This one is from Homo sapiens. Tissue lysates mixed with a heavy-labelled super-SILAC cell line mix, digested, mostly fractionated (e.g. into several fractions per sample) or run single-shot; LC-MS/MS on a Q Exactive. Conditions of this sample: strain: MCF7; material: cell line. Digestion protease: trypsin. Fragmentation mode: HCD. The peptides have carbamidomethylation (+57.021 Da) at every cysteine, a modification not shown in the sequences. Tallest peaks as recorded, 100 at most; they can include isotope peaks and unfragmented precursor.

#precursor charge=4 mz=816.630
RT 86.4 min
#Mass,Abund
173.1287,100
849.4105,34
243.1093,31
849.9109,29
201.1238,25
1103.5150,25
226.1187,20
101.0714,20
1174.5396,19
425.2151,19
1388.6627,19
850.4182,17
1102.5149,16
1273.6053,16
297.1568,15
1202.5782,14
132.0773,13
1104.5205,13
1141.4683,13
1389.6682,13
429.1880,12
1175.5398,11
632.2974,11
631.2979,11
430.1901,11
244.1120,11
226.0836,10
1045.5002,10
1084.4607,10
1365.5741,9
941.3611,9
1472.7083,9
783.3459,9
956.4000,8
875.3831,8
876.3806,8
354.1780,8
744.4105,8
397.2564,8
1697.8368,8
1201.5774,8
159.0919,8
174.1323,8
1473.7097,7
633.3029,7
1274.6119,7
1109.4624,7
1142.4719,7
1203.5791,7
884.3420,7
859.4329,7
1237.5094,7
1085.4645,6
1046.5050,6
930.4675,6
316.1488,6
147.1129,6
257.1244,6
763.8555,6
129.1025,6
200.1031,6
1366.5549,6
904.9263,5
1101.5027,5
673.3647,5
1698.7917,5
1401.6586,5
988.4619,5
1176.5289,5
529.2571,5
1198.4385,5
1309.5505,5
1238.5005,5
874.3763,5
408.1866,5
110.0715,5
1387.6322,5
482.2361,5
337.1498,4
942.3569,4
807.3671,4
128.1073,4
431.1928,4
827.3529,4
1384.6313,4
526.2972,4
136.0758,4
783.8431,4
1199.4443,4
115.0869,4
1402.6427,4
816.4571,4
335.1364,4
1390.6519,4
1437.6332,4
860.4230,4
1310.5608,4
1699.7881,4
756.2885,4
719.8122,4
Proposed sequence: TVDTDSHAEQGPAQQPQAQVEDADAFEHIK via the M+1 peak (confidence 90%)
Mods: none | Elemental formula: C137H208N40O53 | Monoisotopic mass: 3261.4810 Da | Matched intensity: 57% | Organism: Homo sapiens | Neutral mass: 3262.491 Da (M+1 peak) | Residues the ladder does not order: T1-V2, T4-A8, P12-A13, P16-Q17, H28-I29
Fragment ions:
- immonium Q, 101.0714
- immonium H, 110.0715
- y1-H2O, 129.1025
- y1, 147.1129
- a2, 173.1287
- a2 M+1, 174.1323
- AQ internal, 200.1031
- b2, 201.1238
- QP internal, 226.1187
- QQ internal, 257.1244
- PAQ internal, 297.1568
- b3, 316.1488
- QQP internal, 354.1780
- y3, 397.2564
- y11+++, 425.2151
- QQPQ internal, 482.2361
- y4, 526.2972
- y5, 673.3647
- y6, 744.4105
- b15++, 783.3459
- b15++ M+1, 783.8431
- b8, 827.3529
- y15++, 849.4105
- y15++ M+1, 849.9109
- y15++ M+2, 850.4182
- y7, 859.4329
- y16-NH3++, 904.9263
- y8, 930.4675
- b9, 956.4000
- y9, 1045.5002
- y9 M+1, 1046.5050
- b10, 1084.4607
- b10 M+1, 1085.4645
- b11, 1141.4683
- b11 M+1, 1142.4719
- y10, 1174.5396
- y10 M+1, 1175.5398
- y11, 1273.6053
- y11 M+1, 1274.6119
- b13, 1309.5505
- b13 M+1, 1310.5608
- y12-NH3, 1384.6313
- y12, 1401.6586
- b14, 1437.6332
- y13, 1472.7083
- y13 M+1, 1473.7097
- y15, 1697.8368